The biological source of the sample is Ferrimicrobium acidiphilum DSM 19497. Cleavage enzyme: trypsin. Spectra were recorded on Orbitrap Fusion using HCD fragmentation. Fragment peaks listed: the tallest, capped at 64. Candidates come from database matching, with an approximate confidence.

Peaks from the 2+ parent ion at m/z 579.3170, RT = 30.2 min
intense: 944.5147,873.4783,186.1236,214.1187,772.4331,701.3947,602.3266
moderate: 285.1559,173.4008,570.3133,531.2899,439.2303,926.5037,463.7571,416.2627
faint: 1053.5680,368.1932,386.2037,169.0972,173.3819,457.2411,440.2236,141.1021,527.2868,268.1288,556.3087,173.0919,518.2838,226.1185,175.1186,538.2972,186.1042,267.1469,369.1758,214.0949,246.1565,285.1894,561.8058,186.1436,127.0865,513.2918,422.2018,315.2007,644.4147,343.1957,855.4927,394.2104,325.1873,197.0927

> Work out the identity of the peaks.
{"175.1186": "y1 +R", "246.1565": "y2 +A", "416.2627": "y4 +AV", "531.2899": "y5 +D", "602.3266": "y6 +A", "701.3947": "y7 +V", "772.4331": "y8 +A", "873.4783": "y9 +T", "944.5147": "y10 +A", "214.1187": "b2 +NV", "285.1559": "b3 +A", "386.2037": "b4 +T", "457.2411": "b5 +A", "556.3087": "b6 +V", "926.5037": "y10-H2O", "463.7571": "y10-H2O 2+", "513.2918": "y11-H2O 2+", "197.0927": "b2-NH3", "267.1469": "b3-H2O", "268.1288": "b3-NH3", "368.1932": "b4-H2O", "369.1758": "b4-NH3", "439.2303": "b5-H2O", "538.2972": "b6-H2O", "186.1236": "a2", "570.3133": "prec-H2O 2+", "173.0919": "internal AT", "343.1957": "internal VATA"}

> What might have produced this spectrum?
NVATAVADAVAR
Chance of being right: 99%

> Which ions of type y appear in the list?
y1, y2, y4, y5, y6, y7, y8, y9 and y10.

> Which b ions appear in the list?
b2, b3, b4, b5 and b6.

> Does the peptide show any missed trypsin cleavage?
Zero.